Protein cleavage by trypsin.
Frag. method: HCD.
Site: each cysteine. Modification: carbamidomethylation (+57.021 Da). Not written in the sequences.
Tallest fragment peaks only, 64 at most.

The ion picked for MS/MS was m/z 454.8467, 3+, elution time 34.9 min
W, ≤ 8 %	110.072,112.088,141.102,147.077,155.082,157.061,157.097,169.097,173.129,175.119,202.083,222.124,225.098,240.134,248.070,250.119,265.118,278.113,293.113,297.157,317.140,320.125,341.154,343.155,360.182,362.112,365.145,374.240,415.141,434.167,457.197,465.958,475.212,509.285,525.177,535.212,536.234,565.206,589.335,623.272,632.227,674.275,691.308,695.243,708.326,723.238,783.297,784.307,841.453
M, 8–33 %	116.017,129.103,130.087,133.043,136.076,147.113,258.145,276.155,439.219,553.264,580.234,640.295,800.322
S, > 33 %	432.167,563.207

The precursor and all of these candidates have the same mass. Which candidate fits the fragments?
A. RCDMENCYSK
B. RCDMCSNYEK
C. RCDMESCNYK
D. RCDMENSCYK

Candidate B: RCDMCSNYEK.

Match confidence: confident
Peak assignments: 147.113 (y1), 276.155 (y2), 439.219 (y3), 553.264 (y4), 640.295 (y5), 800.322 (y6), 317.140 (b2), 432.167 (b3), 563.207 (b4), 723.238 (b5), 129.103 (y1-18), 130.087 (y1-17), 258.145 (y2-18), 536.234 (y4-17), 623.272 (y5-17), 783.297 (y6-17), 415.141 (b3-17), 535.212 (a4), 695.243 (a5), 202.083 (int. SN), 248.070 (int. CS), 250.119 (int. NY-28), 265.118 (int. YE-28), 278.113 (int. NY), 293.113 (int. YE), 362.112 (int. CSN), 365.145 (int. SNY), 525.177 (int. CSNY), 112.088 (immonium R-17), 133.043 (immonium C(cam)), 136.076 (immonium Y)